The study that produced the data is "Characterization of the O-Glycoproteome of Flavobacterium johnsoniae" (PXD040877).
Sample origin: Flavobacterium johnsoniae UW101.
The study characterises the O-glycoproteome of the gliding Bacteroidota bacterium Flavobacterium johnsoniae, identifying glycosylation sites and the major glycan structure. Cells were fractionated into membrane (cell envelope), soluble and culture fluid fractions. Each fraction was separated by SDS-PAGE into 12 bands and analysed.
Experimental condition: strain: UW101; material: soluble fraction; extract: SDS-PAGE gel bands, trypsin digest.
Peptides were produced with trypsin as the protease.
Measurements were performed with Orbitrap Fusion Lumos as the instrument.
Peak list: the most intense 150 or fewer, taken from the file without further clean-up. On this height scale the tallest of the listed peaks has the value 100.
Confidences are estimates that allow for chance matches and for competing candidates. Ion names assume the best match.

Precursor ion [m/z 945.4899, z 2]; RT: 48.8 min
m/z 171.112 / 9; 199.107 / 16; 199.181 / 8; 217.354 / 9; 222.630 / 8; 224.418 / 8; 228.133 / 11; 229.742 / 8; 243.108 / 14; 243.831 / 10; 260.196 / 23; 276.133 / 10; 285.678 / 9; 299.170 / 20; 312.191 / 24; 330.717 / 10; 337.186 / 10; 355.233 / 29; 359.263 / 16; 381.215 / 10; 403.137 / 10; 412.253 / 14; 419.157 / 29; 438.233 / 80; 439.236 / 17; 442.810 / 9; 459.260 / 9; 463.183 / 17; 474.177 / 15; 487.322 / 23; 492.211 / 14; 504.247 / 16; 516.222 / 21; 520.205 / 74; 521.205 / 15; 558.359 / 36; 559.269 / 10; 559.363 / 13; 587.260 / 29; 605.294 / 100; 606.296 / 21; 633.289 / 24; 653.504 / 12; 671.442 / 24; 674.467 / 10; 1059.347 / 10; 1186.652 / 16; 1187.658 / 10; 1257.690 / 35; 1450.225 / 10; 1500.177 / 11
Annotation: y2 260.196, y3 359.263, y4 487.322, y5 558.359, y6 671.442, y10 1186.652, y11 1257.690, b2 199.107, b3 312.191, b4 463.183, b5 520.205, b6 633.289, a2 171.112, a5 492.211, a6 605.294, int(AQV) 299.170, int(C(cam)QN) 403.137, int(NIIA) 412.253, int(PLC(triox)G) 419.157, int(AC(cam)QN) 474.177, int(C(cam)QNI) 516.222, b5 13C 521.205, y5 13C 559.363, a6 13C 606.296, y10 13C 1187.658
Assignment: TPLC(triox)GIAC(cam)QNIIAQVIK - fairly high, 90%
Chemical formula: C80H140N22O26S2 | Matched intensity: 62% | Bond coverage: 11 of 16 | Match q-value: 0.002 | Protein match: aldehyde dehydrogenase (NAD(+)) (Fjoh_1225, A5FKL2) | Protein positions: 196-212 | Observed mass: 1888.965 Da